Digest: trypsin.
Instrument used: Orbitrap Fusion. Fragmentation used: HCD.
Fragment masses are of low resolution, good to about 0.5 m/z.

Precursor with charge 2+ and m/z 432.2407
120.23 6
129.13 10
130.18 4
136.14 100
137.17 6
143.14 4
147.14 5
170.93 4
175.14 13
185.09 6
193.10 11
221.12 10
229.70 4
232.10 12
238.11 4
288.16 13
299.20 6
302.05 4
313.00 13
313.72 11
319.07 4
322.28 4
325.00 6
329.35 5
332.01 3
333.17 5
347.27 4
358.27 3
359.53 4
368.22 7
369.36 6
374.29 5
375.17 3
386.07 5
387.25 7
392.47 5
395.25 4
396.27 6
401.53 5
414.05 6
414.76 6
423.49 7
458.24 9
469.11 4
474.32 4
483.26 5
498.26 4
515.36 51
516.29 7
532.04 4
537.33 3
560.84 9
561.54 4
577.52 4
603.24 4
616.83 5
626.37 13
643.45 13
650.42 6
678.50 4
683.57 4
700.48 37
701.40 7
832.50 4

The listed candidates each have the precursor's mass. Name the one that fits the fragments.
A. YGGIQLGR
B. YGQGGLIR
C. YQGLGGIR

Answer: B
Ion matches (b and y): 6 for A, 10 for B and 4 for C.

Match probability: 0.99
Ion assignments:
y1	175.14
y2	288.16
y4	458.24
y5	515.36
y6	643.45
y7	700.48
b2	221.12
y6-NH3	626.37
a2	193.10
y5 isotope	516.29
y7 isotope	701.40